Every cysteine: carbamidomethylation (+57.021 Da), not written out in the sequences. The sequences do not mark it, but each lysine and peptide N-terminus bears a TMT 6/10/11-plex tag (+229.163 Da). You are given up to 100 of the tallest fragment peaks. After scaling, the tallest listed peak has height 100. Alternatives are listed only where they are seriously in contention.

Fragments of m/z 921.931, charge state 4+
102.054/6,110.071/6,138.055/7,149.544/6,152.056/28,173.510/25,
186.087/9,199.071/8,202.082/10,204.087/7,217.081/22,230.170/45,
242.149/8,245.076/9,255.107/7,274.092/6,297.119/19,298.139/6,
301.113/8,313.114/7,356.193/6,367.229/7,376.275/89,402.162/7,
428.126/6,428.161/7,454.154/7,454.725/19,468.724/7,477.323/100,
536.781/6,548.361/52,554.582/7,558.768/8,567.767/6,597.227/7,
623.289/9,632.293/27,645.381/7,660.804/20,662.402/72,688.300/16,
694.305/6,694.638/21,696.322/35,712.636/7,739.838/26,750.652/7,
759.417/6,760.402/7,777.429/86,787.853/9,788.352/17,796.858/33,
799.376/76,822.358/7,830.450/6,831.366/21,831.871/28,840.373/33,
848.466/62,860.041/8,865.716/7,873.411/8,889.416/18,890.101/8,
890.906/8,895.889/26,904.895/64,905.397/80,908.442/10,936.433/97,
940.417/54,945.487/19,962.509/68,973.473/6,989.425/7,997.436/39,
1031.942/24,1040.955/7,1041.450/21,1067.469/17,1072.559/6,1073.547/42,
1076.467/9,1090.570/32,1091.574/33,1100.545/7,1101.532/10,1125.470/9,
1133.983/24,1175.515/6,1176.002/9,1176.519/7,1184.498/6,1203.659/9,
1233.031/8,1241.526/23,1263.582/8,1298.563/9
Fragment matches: 376.275 -> y(1), 477.323 -> y(2), 548.361 -> y(3), 662.402 -> y(4), 777.429 -> y(5), 848.466 -> y(6), 962.509 -> y(7), 1090.570 -> y(8), 1203.659 -> y(9), 367.229 -> b(1), 799.376 -> b(5), 936.433 -> b(6), 468.724 -> b(6) 2+, 567.767 -> b(8) 2+, 1263.582 -> b(9), 632.293 -> b(9) 2+, 660.804 -> b(10) 2+, 696.322 -> b(11) 2+, 739.838 -> b(12) 2+, 796.858 -> b(13) 2+, 840.373 -> b(14) 2+, 904.895 -> b(15) 2+, 940.417 -> b(16) 2+, 997.436 -> b(17) 2+, 1040.955 -> b(18) 2+, 694.305 -> b(18) 3+, 1076.467 -> b(19) 2+, 1133.983 -> b(20) 2+, 1184.498 -> b(21) 2+, 1241.526 -> b(22) 2+, 865.716 -> b(23) 3+, 645.381 -> y(4)-NH3, 759.417 -> y(5)-H2O, 760.402 -> y(5)-NH3, 830.450 -> y(6)-H2O, 945.487 -> y(7)-NH3, 1072.559 -> y(8)-H2O, 1073.547 -> y(8)-NH3, 536.781 -> y(8)-H2O 2+, 558.768 -> b(8)-H2O 2+, 623.289 -> b(9)-H2O 2+, 787.853 -> b(13)-H2O 2+, 788.352 -> b(13)-NH3 2+, 831.366 -> b(14)-H2O 2+, 831.871 -> b(14)-NH3 2+, 895.889 -> b(15)-H2O 2+, 1031.942 -> b(18)-H2O 2+, 1067.469 -> b(19)-H2O 2+, 1125.470 -> b(20)-NH3 2+, 1175.515 -> b(21)-H2O 2+, 1176.002 -> b(21)-NH3 2+, 908.442 -> a(6), 186.087 -> AN internal, 199.071 -> SE-H2O internal, 202.082 -> SN internal, 217.081 -> SE internal, 242.149 -> IQ internal, 301.113 -> NAD internal, 356.193 -> NIQ internal, 402.162 -> NSEA internal, 102.054 -> imm E, 110.071 -> imm H, 230.170 -> whole tag, 905.397 -> b(15) 2+ iso1, 1091.574 -> y(8) iso1
ID: HETSDHPTEGASNSEANSADTNIQNADNATK, 99%
PTMs: only the fixed ones | Elemental formula: C142[13C]8H236N44[15N]2O62 | Monoisotopic mass: 3683.6937 Da | Explained intensity: 83% | Backbone bonds with an ion: 26 of 30 | From protein: Diacylglycerol kinase gamma (DGKG, P49619) | Neutral mass: 3683.695 Da

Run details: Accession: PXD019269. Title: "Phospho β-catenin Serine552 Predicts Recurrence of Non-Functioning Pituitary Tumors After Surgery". The sample is from Homo sapiens. Sample conditions: material: pituitary tumour tissue; clinical group: non-functioning pituitary tumour; extract: TiO2 phosphopeptide enrichment; tmt channels: non-invasive/non-recurrent (126), invasive (127, 129), recurrent (130); fraction: bRPLC fraction 2. The protease used was trypsin. Acquired on LTQ Orbitrap with HCD.